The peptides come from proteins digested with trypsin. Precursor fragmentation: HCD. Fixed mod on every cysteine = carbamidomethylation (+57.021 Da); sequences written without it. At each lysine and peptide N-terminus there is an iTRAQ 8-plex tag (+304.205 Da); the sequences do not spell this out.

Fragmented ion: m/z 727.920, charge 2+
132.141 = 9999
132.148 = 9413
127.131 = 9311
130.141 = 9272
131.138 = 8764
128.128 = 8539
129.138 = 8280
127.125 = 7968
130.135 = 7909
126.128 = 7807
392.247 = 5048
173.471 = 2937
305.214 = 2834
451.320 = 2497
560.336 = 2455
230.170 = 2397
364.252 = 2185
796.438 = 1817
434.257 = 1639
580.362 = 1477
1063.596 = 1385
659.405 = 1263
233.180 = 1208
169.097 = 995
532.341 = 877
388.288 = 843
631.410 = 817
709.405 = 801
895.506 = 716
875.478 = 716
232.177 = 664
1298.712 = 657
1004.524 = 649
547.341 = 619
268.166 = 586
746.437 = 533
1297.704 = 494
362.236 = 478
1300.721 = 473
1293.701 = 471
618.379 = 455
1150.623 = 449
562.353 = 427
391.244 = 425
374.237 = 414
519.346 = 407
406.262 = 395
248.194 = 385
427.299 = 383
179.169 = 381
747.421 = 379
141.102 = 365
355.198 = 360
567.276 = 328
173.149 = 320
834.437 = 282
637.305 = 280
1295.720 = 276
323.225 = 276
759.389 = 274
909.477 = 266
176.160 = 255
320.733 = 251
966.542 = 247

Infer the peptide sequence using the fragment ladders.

Neutral mass 1453.825 Da (precursor m/z 727.920, 2+).

Series: y; read from: C-terminus; start: water plus a proton (19.018):
y1 451.320: +432.302 = K(+304.21)
y2 580.362: +129.042 = E
y3 709.405: +129.043 = E
y4 796.438: +87.033 = S
y5 895.506: +99.068 = V
y6 966.542: +71.036 = A
y7 1063.596: +97.054 = P
From the final y ion to the full peptide (MH+): 391.24 = S with the terminal +304.21

Here is the b series, read from the N-terminus and starting from a proton (1.007):
b1 392.247: +391.240 = S with the terminal +304.21
b3 560.336: +168.089 = possibly A + P
b4 659.405: +99.069 = V
b5 746.437: +87.032 = S
b6 875.478: +129.041 = E
b7 1004.524: +129.046 = E
MH+ - H2O - last b ion: 432.30 = K(+304.21)

We match the spectrum to SPAVSEEK, calculated mass 1453.824 Da.

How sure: high
Assignments: 392.247 is b1; 305.214 is intact tag; 451.320 is y1; 560.336 is b3; 364.252 is a1; 796.438 is y4; 580.362 is y2; 1063.596 is y7; 659.405 is b4; 532.341 is a3; 631.410 is a4; 709.405 is y3; 895.506 is y5; 875.478 is b6; 1004.524 is b7; 746.437 is b5; 562.353 is y2-H2O; 966.542 is y6